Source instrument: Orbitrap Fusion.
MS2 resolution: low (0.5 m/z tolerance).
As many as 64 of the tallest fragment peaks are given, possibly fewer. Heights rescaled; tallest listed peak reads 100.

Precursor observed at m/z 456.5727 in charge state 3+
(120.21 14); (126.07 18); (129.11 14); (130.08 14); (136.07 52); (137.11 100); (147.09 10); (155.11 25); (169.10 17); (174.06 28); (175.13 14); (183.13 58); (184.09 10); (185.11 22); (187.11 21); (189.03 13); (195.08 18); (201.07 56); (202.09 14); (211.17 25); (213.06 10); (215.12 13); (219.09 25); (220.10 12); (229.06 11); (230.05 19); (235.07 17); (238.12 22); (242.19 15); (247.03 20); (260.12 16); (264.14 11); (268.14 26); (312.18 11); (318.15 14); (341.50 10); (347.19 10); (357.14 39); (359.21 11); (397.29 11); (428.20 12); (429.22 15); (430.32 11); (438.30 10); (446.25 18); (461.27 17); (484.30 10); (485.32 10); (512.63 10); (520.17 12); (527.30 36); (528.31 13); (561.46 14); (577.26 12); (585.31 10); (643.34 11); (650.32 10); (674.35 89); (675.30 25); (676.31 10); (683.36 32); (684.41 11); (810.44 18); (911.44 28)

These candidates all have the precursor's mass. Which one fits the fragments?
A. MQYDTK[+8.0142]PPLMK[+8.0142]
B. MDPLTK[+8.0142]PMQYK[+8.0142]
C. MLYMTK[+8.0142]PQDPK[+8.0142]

Which one? B, MDPLTK[+8.0142]PMQYK[+8.0142]. Matches among the b and y ions: 3 for A, 12 for B and 2 for C.

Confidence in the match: 99%
Ions assigned: 137.11 = y1-H2O | 674.35 = y5 | 136.07 = immonium Y | 911.44 = y7 | 675.30 = y5 13C | 219.09 = a2 | 155.11 = y1 | 247.03 = b2 | 810.44 = y6 | 446.25 = y3 | 429.22 = y3-NH3 or a4 | 561.46 = y9^2+ | 318.15 = y2 | 577.26 = y4 | 428.20 = y3-H2O